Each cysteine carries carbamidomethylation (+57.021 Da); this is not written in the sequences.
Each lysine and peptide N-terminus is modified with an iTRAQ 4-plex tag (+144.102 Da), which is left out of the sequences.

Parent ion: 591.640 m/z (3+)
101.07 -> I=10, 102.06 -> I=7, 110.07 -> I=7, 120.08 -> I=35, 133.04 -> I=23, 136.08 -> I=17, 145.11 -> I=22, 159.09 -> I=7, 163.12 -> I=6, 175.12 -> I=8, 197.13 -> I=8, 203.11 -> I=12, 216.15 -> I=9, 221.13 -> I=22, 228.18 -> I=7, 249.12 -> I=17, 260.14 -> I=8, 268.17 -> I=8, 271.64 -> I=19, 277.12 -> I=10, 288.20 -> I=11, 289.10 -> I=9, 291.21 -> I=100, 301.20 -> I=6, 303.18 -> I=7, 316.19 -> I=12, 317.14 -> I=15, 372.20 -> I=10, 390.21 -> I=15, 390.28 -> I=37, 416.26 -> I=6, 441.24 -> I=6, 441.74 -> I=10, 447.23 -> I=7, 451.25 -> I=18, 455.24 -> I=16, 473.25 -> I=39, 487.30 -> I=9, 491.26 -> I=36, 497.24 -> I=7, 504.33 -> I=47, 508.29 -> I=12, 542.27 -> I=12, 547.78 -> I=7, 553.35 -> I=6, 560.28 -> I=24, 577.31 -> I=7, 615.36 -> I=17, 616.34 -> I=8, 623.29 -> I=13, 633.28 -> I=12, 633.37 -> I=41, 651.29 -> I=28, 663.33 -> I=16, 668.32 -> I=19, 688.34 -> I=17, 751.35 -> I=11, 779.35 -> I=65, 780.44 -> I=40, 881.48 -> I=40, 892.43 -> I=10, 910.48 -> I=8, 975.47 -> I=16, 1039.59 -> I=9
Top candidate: ASSTCQLTFENVK
Confidence: very high
Chemical formula: C70[13C]6H125N19[15N]2O25S
Explained intensity: 69%
Cleavages seen: 12 of 12
Protein's organism: Mus musculus
Observed mass: 1771.898 Da
Order not fixed by the main ion series: none
Matched peaks:
101.07,imm Q
102.06,imm E
120.08,imm F
133.04,imm C(cam)
145.11,whole tag
216.15,b1
221.13,TF-28 internal
249.12,TF internal
277.12,FE internal
289.10,CQ internal
291.21,y1
303.18,b2
372.20,b3-18
390.21,b3
390.28,y2
441.24,y6(2+)
473.25,b4-18
487.30,y3-17
491.26,b4
504.33,y3
615.36,y4-18
616.34,y4-17
623.29,a5
633.28,b5-18
633.37,y4
651.29,b5
751.35,a6
779.35,b6
780.44,y5
881.48,y6
892.43,b7
975.47,b8-18

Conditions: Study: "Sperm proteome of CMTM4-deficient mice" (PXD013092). The sample was taken from Mus musculus. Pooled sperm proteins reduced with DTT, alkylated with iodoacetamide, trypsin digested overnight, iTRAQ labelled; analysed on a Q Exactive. Recorded for this sample: material: sperm; itraq mix: Cmtm4 knockout and wild type. The proteins were cleaved with trypsin. Mass spectrometer used: Q Exactive.